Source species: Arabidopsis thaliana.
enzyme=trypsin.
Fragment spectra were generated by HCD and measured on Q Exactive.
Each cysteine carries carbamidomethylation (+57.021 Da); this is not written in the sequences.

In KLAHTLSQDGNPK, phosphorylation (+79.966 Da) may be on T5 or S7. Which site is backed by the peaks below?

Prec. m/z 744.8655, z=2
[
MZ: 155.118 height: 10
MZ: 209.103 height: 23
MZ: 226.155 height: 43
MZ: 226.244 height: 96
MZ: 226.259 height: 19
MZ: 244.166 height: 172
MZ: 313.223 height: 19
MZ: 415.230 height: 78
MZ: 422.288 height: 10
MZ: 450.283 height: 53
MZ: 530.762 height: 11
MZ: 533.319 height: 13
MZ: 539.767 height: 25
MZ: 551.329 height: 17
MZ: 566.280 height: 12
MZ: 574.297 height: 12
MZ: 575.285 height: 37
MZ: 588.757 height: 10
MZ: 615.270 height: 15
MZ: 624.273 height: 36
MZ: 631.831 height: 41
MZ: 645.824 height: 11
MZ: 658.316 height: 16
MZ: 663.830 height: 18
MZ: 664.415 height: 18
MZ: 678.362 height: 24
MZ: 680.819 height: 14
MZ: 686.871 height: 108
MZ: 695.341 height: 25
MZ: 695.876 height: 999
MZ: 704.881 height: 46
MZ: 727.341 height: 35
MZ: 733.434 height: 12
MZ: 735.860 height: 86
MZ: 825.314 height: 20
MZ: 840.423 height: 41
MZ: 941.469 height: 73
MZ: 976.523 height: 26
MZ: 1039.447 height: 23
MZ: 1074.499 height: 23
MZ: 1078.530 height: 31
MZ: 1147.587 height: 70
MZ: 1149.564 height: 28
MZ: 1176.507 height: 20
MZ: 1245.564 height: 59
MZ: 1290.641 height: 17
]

Modification at S7 explains b5 at 551.329, b6 at 664.415 and y7 at 825.314; modification at T5 does not. The modification is located at S7, i.e. KLAHTLS(ph)QDGNPK.

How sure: confident
Ion assignments:
209.10  int. AH
226.16  y2-H2O
244.17  y2
313.22  b3
415.23  y4
422.29  a4
450.28  b4
533.32  b5-H2O
539.77  y10-H3PO4 2+
551.33  b5
574.30  b11-H3PO4 2+
575.29  y11-H3PO4 2+
588.76  y10 2+
615.27  y11-H2O 2+
624.27  y11 2+
631.83  y12-H3PO4 2+
658.32  y6
664.42  b6
680.82  y12 2+
695.88  parent-H3PO4 2+
727.34  y7-H3PO4
733.43  b7-H3PO4
735.86  parent-H2O 2+
825.31  y7
840.42  y8-H3PO4
941.47  b8-H2O
976.52  b9-H3PO4
1039.45  y9
1074.50  b9
1078.53  y10-H3PO4
1147.59  b11-H3PO4
1149.56  y11-H3PO4
1176.51  y10
1245.56  b11